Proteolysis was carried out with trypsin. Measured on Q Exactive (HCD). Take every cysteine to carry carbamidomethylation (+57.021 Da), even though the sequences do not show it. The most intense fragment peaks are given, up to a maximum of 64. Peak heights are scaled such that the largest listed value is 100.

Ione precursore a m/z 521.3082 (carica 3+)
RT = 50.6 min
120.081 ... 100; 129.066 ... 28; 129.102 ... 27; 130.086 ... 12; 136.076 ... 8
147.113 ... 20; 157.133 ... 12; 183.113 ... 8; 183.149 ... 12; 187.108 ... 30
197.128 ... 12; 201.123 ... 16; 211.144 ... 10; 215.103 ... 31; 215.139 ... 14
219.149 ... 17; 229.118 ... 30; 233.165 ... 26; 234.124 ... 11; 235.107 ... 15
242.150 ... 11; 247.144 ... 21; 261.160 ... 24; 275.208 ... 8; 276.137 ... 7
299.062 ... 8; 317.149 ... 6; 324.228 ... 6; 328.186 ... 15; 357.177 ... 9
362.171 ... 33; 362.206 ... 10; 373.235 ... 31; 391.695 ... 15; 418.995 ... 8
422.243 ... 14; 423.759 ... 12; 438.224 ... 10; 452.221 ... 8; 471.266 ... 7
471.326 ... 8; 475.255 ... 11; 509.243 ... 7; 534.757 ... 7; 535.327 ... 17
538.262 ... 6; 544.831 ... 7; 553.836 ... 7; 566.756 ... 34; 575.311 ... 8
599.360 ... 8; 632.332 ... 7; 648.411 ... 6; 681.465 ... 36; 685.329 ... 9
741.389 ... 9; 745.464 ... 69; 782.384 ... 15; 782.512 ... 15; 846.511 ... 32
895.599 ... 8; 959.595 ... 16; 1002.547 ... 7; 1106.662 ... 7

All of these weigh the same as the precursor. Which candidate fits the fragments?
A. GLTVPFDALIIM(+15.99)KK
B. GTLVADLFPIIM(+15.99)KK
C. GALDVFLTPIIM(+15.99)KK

Option C, GALDVFLTPIIM(+15.99)KK.

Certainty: 99%
Labelled peaks:
147.11  y1
275.21  y2
422.24  y3
535.33  y4
648.41  y5
745.46  y6
373.24  y6²⁺
846.51  y7
423.76  y7²⁺
959.60  y8
1106.66  y9
553.84  y9²⁺
129.07  b2
242.15  b3
357.18  b4
129.10  y1-H2O
130.09  y1-NH3
471.33  y4-CH4SO
681.47  y6-CH4SO
782.51  y7-CH4SO
895.60  y8-CH4SO
544.83  y9-H2O²⁺
324.23  int PII
328.19  int LDV
362.17  int DVF
362.21  int FLT
471.27  int PIIM(+15.99)
475.26  int LDVF
599.36  int PIIM(+15.99)K
120.08  immonium F